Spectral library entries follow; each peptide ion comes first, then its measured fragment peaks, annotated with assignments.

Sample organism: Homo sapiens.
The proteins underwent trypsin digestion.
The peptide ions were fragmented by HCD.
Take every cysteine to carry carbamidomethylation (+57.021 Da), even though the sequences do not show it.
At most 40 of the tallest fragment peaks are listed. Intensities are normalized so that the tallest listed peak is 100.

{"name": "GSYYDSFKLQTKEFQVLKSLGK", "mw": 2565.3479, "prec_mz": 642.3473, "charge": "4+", "peakList": [[1048.6006, 5, "y18^2"], [1019.6329, 6, "y9"], [874.0308, 7, "y15^2"], [810.4841, 14, "y14^2 isotope"], [809.9831, 12, "y14^2"], [808.1096, 22, "y20^3"], [753.7542, 59, "y19^3"], [747.7484, 9], [744.9296, 6, "y13-NH3^2"], [744.5172, 9], [699.3999, 46, "y18^3"], [693.3981, 8], [689.4092, 7, "y12^2"], [661.0573, 18, "y17^3"], [645.4324, 12, "y6"], [637.8435, 5, "p-H2O^4"], [606.5835, 7, "y20^4 isotope"], [606.3358, 8, "y20^4"], [539.0068, 9], [532.3475, 8, "y5"], [520.9952, 5], [507.9708, 18], [496.9966, 18], [471.9900, 23], [404.2522, 11, "y4"], [315.0415, 31], [308.1257, 7, "b3"], [299.1402, 20], [297.0313, 5], [290.1146, 21, "b3-H2O"], [284.0101, 18], [279.0985, 6, "internal YD"], [223.1086, 12], [204.1352, 9, "y2"], [147.1133, 6, "y1"], [145.0614, 9, "b2"], [136.0763, 100, "imm Y"], [129.1029, 24, "y1-H2O"], [120.0815, 10, "imm F"], [117.0666, 8, "a2"]]}
Certainty: almost certain

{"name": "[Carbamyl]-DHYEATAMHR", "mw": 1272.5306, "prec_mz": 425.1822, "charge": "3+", "peakList": [[837.4446, 23], [766.4108, 26], [742.2778, 32, "b6-H2O"], [686.3415, 18, "y6"], [659.2396, 41, "b5"], [653.3273, 48], [645.3549, 11], [615.3007, 29, "y5"], [589.3079, 24], [588.2032, 75, "b4"], [581.2974, 14], [571.7969, 11], [563.3691, 20], [516.2621, 28], [514.2535, 90, "y4"], [510.2599, 17], [487.7560, 37], [459.1597, 33, "b3"], [443.2162, 100, "y3"], [437.2851, 16], [434.3265, 16], [419.1806, 11, "p-H2O^3"], [409.5095, 11], [399.2295, 13], [312.1766, 69, "y2"], [308.2115, 17], [308.1571, 11, "y5^2"], [296.0977, 52, "b2"], [295.1489, 12, "y2-NH3"], [292.2527, 13], [285.1492, 14], [265.1185, 11], [257.6309, 18, "y4^2"], [254.6619, 19], [253.0923, 17], [250.2053, 11], [235.1181, 12], [222.1119, 18, "y3^2"], [219.1432, 31], [205.1457, 13]]}
Certainty: almost certain

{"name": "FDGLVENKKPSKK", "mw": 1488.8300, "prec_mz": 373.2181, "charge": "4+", "peakList": [[614.3801, 5, "y11^2"], [599.3571, 5], [587.3922, 7, "y5"], [585.8676, 8, "y10^2"], [529.3267, 52, "y9^2"], [520.8171, 11, "y9-NH3^2"], [520.3199, 10, "y9-H2O^2"], [479.7921, 16, "y8^2"], [470.7861, 18, "y8-H2O^2"], [459.2966, 19, "y4"], [456.2727, 5], [448.2652, 5, "y12^3"], [442.2602, 5], [441.2872, 5, "y4-H2O"], [415.2706, 8, "y7^2"], [409.9229, 6, "y11^3"], [405.2173, 5], [375.0820, 5], [357.0708, 100], [356.0734, 72], [355.0728, 21], [320.1267, 10, "b3"], [313.1889, 5, "internal KPS"], [287.0097, 35], [286.1420, 8, "internal DGL"], [286.0124, 34], [285.0120, 23], [284.0121, 5], [270.9784, 4], [263.1051, 8, "b2"], [240.1354, 4], [235.1098, 9, "a2"], [229.1204, 5, "internal VE"], [217.0992, 10], [173.0573, 5, "internal DG"], [147.1141, 9, "y1"], [143.1192, 19], [130.0876, 5, "y1-NH3"], [129.1035, 20, "y1-H2O"], [120.0820, 99, "imm F"]]}
Certainty: almost certain

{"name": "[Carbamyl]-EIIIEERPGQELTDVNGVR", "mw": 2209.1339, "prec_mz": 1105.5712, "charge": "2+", "peakList": [[2037.9954, 1], [2037.0194, 3], [2036.0406, 2], [1681.8267, 2], [1666.8230, 15, "b14"], [1649.8015, 3, "b14-NH3"], [1624.7888, 1], [1623.8159, 2], [1552.7754, 1, "y14-NH3"], [1337.6448, 2], [1328.7462, 2], [1284.6493, 8, "y12"], [1098.5367, 2], [1097.0575, 100, "p-NH3^2"], [1096.5692, 7, "p-H2O^2"], [1088.5514, 4], [1088.0529, 1], [1084.0659, 63], [1083.5737, 4], [1083.0605, 1], [1078.6086, 3], [1075.5507, 8], [1075.0548, 5], [1019.5487, 7, "y18^2"], [930.5234, 2], [926.4899, 5, "b7"], [873.4745, 4, "y8"], [798.9161, 3], [798.4143, 2], [797.9113, 1], [785.4001, 13, "y14^2"], [720.8787, 9, "y13^2"], [544.3183, 32, "y5"], [512.3057, 2, "b4"], [468.2751, 2], [445.2513, 1, "y4"], [428.2245, 2, "y4-NH3"], [399.2223, 4, "b3"], [331.2075, 1, "y3"], [286.1387, 3, "b2"]]}
Certainty: almost certain